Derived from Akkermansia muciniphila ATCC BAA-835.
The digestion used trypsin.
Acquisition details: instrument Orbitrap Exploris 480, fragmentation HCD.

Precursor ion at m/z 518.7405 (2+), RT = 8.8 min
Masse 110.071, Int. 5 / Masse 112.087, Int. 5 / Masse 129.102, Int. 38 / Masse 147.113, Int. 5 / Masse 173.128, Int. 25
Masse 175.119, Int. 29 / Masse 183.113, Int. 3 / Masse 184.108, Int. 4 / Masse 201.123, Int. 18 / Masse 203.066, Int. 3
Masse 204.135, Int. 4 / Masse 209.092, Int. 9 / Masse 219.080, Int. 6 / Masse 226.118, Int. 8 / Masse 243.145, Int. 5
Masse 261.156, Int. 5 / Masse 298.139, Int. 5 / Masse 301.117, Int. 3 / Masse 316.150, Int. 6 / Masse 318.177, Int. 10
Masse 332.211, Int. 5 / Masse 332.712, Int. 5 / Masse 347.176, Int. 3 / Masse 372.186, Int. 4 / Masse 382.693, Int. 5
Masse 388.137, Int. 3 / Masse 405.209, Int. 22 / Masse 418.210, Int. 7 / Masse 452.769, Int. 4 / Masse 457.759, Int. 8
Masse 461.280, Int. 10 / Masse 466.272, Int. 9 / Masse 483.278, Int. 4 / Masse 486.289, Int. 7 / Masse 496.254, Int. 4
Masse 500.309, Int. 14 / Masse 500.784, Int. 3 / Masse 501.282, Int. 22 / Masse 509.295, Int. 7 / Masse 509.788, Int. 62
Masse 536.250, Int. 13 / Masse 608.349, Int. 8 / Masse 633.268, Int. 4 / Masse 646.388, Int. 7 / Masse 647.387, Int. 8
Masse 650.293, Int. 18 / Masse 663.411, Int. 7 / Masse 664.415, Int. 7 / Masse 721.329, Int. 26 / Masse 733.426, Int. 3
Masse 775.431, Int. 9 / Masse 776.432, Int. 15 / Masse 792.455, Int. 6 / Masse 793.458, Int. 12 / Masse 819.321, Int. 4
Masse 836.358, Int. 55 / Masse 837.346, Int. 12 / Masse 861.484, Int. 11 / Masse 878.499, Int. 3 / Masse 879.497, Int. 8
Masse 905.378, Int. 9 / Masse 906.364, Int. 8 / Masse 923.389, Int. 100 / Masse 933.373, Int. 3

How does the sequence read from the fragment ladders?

The precursor appears at m/z 518.7405 with charge 2+; its neutral mass is 1035.466 Da.

Here is the y series, read from the C-terminus and starting from water plus a proton (19.018):
y1 147.113: +128.095 = K
y2 261.156: +114.043 = N
y3 318.177: +57.021 = G
y4 405.209: +87.032 = S
y5 536.250: +131.041 = M
y6 650.293: +114.043 = N
y7 721.329: +71.036 = A
y8 836.358: +115.029 = D
y9 923.389: +87.031 = S
Intact peptide (MH+) less the final y ion: 113.08 = L/I

The b series is read from the N-terminus and starts from a proton (1.007):
b2 201.123: +200.116 = a mass that would fit L/I + S, or T + V
b3 316.150: +115.027 = D

matched_peptide = ISDANMSGNK; calculated_mass = 1035.466 Da. These steps cannot tell L from I.

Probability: 99%
Assignments:
129.102 → y1-H2O
147.113 → y1
173.128 → a2
183.113 → b2-H2O
201.123 → b2
203.066 → int SD
219.080 → int MS
243.145 → y2-H2O
261.156 → y2
298.139 → b3-H2O
301.117 → int DAN
316.150 → b3
318.177 → y3
405.209 → y4
536.250 → y5
633.268 → y6-NH3
650.293 → y6
721.329 → y7
836.358 → y8
905.378 → y9-H2O
906.364 → y9-NH3
923.389 → y9